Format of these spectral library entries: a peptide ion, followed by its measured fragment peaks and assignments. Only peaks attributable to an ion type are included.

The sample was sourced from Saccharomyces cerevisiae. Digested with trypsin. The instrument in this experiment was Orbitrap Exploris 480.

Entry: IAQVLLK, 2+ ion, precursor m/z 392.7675
101.071 0.118 [immonium Q], 129.102 0.174 [y1-H2O], 130.086 0.092 [y1-NH3], 147.113 0.219 [y1], 157.133 0.360 [a2], 185.128 0.193 [b2],
200.103 0.172 [int. AQ], 200.138 0.051 [int. QV-CO], 213.160 0.044 [int. VL], 228.134 0.106 [int. QV], 242.186 0.037 [y2-H2O], 260.197 0.170 [y2],
299.171 0.301 [int. AQV], 313.187 0.075 [b3], 341.218 0.096 [int. QVL], 373.281 0.197 [y3], 384.261 0.047 [a4], 412.255 0.202 [b4],
454.302 0.031 [int. QVLL], 472.349 0.190 [y4], 497.343 0.046 [a5], 525.338 0.063 [b5], 583.381 0.183 [y5-NH3], 600.407 0.310 [y5],
654.422 0.034 [y6-NH3], 671.444 1.000 [y6]
Estimated confidence: 99%

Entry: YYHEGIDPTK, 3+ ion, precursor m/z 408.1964
102.055 0.040 [immonium E], 110.071 0.150 [immonium H], 129.102 0.242 [y1-H2O], 130.086 0.128 [y1-NH3], 136.076 1.000 [immonium Y], 147.113 0.168 [y1],
171.113 0.067 [int. GI], 173.110 0.085 [y3++], 199.108 0.069 [int. PT], 230.150 0.037 [y2-H2O], 248.161 0.152 [y2], 267.109 0.043 [int. HE],
273.136 0.048 [int. YH-CO], 301.130 0.229 [int. YH], 324.129 0.035 [int. HEG], 327.203 0.050 [y3-H2O], 345.213 0.496 [y3], 430.174 0.054 [int. YHE],
448.728 0.124 [y8++], 460.240 0.081 [y4], 464.194 0.074 [b3], 530.258 0.086 [y9++], 630.344 0.075 [y6], 650.255 0.128 [b5],
759.391 0.144 [y7], 878.371 0.038 [b7]
Estimated confidence: 99%

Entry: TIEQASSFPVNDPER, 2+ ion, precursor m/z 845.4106
101.071 0.084 [immonium Q], 102.055 0.061 [immonium E], 175.119 0.150 [y1], 187.144 0.722 [a2], 200.102 0.050 [int. QA], 215.139 0.289 [b2],
240.098 0.149 [int. EQ-H2O], 258.109 0.148 [int. EQ], 311.135 0.104 [int. EQA-H2O], 329.145 0.045 [int. EQA], 344.182 0.111 [b3], 401.215 0.854 [y3],
413.704 0.038 [y7++], 516.240 0.057 [y4], 543.279 0.118 [b5], 630.286 0.098 [y5], 665.306 0.042 [y12-NH3++], 809.383 0.064 [y7-NH3],
826.407 1.000 [y7], 973.474 0.238 [y8], 1060.510 0.202 [y9], 1147.535 0.451 [y10], 1148.540 0.627 [y10 M+1], 1218.578 0.283 [y11],
1346.637 0.059 [y12], 1475.667 0.105 [y13]
Estimated confidence: 99%

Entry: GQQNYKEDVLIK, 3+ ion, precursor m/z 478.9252
101.071 0.705 [immonium Q], 102.055 0.148 [immonium E], 129.102 1.000 [y1-H2O], 130.086 0.503 [y1-NH3], 136.076 0.491 [immonium Y], 147.113 0.845 [y1],
169.061 0.547 [b2-NH3], 186.087 0.412 [b2], 260.197 0.386 [y2], 373.281 0.197 [y3], 587.382 0.272 [y5], 616.336 0.250 [y10-H2O++],
616.830 0.502 [y10-NH3++], 625.343 0.195 [y10++], 680.856 0.254 [y11-NH3++], 716.419 0.390 [y6]
Estimated confidence: 99%

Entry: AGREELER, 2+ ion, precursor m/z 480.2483
101.071 0.062 [a2], 102.055 0.085 [immonium E], 112.087 0.169 [immonium R-NH3], 129.066 0.133 [b2], 158.092 0.208 [y1-NH3], 175.119 1.000 [y1],
268.139 0.133 [b3-NH3], 285.166 0.144 [b3], 287.134 0.057 [y2-NH3], 304.160 0.104 [y2], 407.707 0.331 [y6-NH3++], 414.208 0.081 [b4],
417.246 0.270 [y3], 436.218 0.082 [y7-NH3++], 471.237 0.120 [prec-H2O++], 471.737 0.290 [prec-NH3++], 515.254 0.122 [a5], 543.250 0.578 [b5],
546.287 0.271 [y4], 628.344 0.111 [a6], 656.336 0.483 [b6], 657.317 0.150 [y5-H2O], 675.330 0.632 [y5], 757.382 0.380 [a7],
785.380 0.863 [b7], 814.406 0.132 [y6-NH3], 871.428 0.517 [y7-NH3]
Estimated confidence: 99%

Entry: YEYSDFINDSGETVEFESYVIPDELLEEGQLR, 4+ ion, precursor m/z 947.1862
102.055 0.083 [immonium E], 120.081 0.198 [immonium F], 136.076 0.355 [immonium Y], 175.118 0.070 [y1], 213.087 0.157 [int. PD], 251.103 0.081 [int. YS],
265.119 0.085 [a2], 277.119 0.097 [int. EF], 288.203 0.051 [y2], 293.113 0.203 [b2], 342.129 0.259 [int. PDE], 380.144 0.052 [int. EYS],
455.213 0.167 [int. IPDE], 473.283 0.257 [y4], 568.297 0.064 [int. PDELL], 602.326 0.288 [y5], 649.833 0.297 [y11++], 658.238 0.072 [b5],
706.373 0.063 [y12++], 706.876 0.072 [y12++ M+1], 731.369 0.521 [y6], 805.303 0.130 [b6], 844.453 0.325 [y7], 918.386 0.117 [b7],
957.536 0.109 [y8], 1086.580 0.116 [y9], 1201.613 0.102 [y10], 1298.660 1.000 [y11], 1411.751 0.133 [y12], 1504.588 0.054 [b13-NH3]
Estimated confidence: 99%